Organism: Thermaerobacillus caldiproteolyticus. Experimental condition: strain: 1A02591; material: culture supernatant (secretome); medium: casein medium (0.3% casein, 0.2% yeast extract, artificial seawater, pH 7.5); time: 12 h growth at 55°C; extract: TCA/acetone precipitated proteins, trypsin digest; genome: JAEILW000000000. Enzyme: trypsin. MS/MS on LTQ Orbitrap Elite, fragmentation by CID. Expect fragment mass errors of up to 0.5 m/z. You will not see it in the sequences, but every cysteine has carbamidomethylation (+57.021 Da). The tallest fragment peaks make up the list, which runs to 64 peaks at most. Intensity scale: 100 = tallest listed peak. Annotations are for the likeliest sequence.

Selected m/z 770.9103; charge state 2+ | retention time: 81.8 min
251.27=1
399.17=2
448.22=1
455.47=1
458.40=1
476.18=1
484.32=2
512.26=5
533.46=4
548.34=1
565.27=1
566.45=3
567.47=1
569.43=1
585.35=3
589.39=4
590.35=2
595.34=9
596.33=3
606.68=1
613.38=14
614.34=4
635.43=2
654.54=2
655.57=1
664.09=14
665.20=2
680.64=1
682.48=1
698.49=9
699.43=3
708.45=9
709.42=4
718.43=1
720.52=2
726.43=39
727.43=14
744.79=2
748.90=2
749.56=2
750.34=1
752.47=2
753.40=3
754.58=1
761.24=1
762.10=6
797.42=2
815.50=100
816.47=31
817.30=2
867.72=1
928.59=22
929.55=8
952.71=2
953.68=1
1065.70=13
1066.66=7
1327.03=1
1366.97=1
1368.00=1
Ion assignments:
589.39  y5+
718.43  y6+
815.50  y7+
928.59  y8+
1065.70  y9+
533.46  y9++
635.43  y11++
664.09  y12++
613.38  b6+
726.43  b7+
595.34  b6-H2O+
708.45  b7-H2O+
585.35  a6+
698.49  a7+
762.10  parent-H2O++
590.35  y5+ isotope
614.34  b6+ isotope
709.42  b7-H2O+ isotope
727.43  b7+ isotope
816.47  y7+ isotope
929.55  y8+ isotope
1066.66  y9+ isotope
Rank 1: TLGGFHIPETALER - 99%
Mods: none
Elemental formula: C69H109N19O21
Precursor error: +1.0 ppm
Cleavages seen: 7 of 13
Protein: long-chain-alcohol dehydrogenase (HNR31_002768, A0A7V9Z8G8)
Residues: 340-353
Order not fixed by the main ion series: T1-L2, G4-F5, T10-R14